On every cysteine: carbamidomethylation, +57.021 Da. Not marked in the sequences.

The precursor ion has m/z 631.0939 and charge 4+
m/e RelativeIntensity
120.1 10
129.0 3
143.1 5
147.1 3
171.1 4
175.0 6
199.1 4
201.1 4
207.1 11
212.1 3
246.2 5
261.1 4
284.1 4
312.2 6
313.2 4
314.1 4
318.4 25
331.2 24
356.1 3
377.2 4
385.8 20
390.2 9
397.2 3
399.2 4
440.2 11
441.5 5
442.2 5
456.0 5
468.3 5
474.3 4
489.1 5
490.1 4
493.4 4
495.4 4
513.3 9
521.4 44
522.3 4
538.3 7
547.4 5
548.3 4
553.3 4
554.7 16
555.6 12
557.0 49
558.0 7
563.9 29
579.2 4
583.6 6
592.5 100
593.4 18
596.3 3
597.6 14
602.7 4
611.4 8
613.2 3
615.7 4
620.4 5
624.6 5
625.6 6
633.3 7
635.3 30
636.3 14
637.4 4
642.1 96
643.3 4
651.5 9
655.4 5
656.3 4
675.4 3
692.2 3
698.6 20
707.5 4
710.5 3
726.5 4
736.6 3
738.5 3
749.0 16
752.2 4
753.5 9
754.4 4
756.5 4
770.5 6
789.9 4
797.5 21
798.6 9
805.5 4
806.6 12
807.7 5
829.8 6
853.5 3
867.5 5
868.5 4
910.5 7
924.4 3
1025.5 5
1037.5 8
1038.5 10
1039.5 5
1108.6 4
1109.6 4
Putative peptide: FAAHIDAALDTLVAAGTLPGGLDRR (prob. 0.99)
Calculated mass: 2520.3449 Da
Precursor mass error: +0.6 ppm
Protein match: Arginine--tRNA ligase (argS, A0A7Y7QSK8)
Neutral mass: 2520.346 Da
Peak identities: 120.1 = immonium F; 175.0 = y(1); 201.1 = b(2)-H2O; 331.2 = y(2); 385.8 = y(7)^2+; 513.3 = b(10)^2+; 521.4 = y(10)^2+; 557.0 = y(11)^2+; 563.9 = b(11)^2+; 592.5 = y(12)^2+; 611.4 = b(12)-H2O^2+; 642.1 = y(13)^2+; 698.6 = y(14)^2+; 726.5 = b(7); 749.0 = y(15)^2+; 753.5 = y(7)-NH3; 754.4 = y(7)-NH3 isotope; 770.5 = y(7); 797.5 = b(8); 798.6 = b(8) isotope; 806.6 = y(16)^2+; 910.5 = b(9); 1025.5 = b(10); 1038.5 = b(22)^2+

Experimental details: Species in the dataset: Rhizobium sp. Leaf68 and Sphingomonas sp. Leaf257. For digestion, trypsin was used. The peptide ions were fragmented by HCD; the mass spectrometer was Orbitrap Fusion. Fragment tolerance: 0.5 m/z.